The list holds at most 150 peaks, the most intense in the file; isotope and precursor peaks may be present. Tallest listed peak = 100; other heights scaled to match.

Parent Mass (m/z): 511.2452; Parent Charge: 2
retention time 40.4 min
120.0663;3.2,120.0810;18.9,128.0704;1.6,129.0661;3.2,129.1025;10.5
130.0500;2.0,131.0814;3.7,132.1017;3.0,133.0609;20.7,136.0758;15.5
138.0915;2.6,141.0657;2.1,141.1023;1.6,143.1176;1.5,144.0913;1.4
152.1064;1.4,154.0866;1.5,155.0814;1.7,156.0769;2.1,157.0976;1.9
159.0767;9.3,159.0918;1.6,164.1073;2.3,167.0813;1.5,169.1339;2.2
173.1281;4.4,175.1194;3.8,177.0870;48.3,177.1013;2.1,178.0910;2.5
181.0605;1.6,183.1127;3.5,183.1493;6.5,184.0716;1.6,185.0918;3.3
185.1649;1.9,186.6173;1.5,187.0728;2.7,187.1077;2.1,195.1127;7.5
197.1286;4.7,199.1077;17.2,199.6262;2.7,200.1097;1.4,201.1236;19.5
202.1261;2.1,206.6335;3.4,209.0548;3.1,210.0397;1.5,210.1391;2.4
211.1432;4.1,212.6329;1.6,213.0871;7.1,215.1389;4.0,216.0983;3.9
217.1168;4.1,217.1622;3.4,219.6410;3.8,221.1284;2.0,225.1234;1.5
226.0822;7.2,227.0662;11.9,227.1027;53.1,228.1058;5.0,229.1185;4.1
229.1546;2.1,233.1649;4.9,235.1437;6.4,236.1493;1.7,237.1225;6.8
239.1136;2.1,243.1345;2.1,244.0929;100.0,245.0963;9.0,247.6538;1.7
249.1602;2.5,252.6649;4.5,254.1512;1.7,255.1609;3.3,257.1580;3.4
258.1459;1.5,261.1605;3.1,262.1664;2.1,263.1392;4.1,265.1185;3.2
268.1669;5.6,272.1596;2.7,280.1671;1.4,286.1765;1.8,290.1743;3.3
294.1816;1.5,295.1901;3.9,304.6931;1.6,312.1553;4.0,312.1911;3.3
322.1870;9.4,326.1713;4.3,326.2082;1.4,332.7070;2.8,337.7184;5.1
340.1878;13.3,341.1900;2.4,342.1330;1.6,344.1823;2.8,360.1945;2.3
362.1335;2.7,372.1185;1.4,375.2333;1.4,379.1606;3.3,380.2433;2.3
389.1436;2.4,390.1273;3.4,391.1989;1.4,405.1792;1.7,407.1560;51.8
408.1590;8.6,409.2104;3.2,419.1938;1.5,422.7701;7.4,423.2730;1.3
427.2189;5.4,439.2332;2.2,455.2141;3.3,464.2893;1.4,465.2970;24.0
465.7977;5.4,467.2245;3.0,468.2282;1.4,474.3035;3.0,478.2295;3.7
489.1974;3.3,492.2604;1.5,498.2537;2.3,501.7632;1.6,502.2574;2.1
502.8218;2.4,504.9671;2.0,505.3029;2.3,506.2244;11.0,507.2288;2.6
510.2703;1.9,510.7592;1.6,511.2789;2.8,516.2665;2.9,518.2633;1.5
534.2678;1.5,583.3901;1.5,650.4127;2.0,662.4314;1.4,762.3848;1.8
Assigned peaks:
- 177.0870: y2 +SA
- 290.1743: y3 +I
- 516.2665: y5 +PE
- 244.0929: b2 +DQ
- 407.1560: b3 +Y
- 506.2244: b4 +V
- 159.0767: y2-H2O
- 272.1596: y3-H2O
- 498.2537: y5-H2O
- 226.0822: b2-H2O
- 227.0662: b2-NH3
- 389.1436: b3-H2O
- 390.1273: b3-NH3
- 489.1974: b4-NH3
- 216.0983: a2
- 379.1606: a3
- 478.2295: a4
- 326.1713: internal VPE
- 340.1878: internal PEI
- 360.1945: internal YVP
- 391.1989: internal QYV
- 427.2189: internal PEIS
- 136.0758: Y immonium
- 178.0910: y2 isotope
- 245.0963: b2 isotope
- 341.1900: internal PEI isotope
- 408.1590: b3 isotope
- 507.2288: b4 isotope
Assignment: DQYVPEISA (0.98)
Monoisotopic mass: 1020.4764 Da | Backbone bonds with an ion: 5 of 8 | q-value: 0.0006 | Protein match: Ribosomal protein S17e (AA0117_g1326, A0A177DY93) | Protein positions: 82-90 | Termini: one end was not made by the enzyme | Residues whose order the peaks leave open: D1-Q2, P5-E6, S8-A9

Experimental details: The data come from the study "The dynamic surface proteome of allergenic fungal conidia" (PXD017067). The sample: organism: Alternaria alternata; material: resting conidia. The enzyme used for digestion was trypsin. Data acquired on Q Exactive.